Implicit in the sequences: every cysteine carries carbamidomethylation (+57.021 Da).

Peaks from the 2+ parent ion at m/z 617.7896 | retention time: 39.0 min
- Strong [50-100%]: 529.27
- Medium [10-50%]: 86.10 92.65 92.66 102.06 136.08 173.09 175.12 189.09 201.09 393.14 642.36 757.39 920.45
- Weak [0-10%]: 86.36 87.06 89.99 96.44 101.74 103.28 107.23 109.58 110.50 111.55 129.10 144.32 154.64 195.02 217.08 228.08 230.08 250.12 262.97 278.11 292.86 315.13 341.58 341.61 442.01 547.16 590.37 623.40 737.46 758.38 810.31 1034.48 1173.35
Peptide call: AENYDIPAADR [0.99]
Mods: none
Formula: C52H79N15O20
Calculated mass: 1233.5626 Da
Error: +1.7 ppm
Share of listed intensity explained: 59%
Backbone bonds with an ion: 6 of 10
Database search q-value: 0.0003
Protein: E1 ubiquitin-activating enzyme (uba7, A0A671XK77)
Location: 831-841
Species: Sparus aurata
Observed mass: 1233.565 Da
Order not fixed by the main ion series: A1-E2, P7-D10
What each peak is:
86.10 immonium L/I
87.06 immonium N
102.06 immonium E
136.08 immonium Y
173.09 a(2)
175.12 y(1)
201.09 b(2)
250.12 NY-28 internal
278.11 NY internal
315.13 b(3)
393.14 NYD internal
529.27 y(5)
642.36 y(6)
757.39 y(7)
920.45 y(8)

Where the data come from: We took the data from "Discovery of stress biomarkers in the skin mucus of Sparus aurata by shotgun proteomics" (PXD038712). The biological material was derived from Sparus aurata. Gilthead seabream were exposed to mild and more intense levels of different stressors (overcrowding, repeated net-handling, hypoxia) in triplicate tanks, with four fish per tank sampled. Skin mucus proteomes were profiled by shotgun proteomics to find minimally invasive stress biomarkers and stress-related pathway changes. Sample details: material: skin mucus; treatment: hypoxia. Digest: trypsin. Measured on Q Exactive.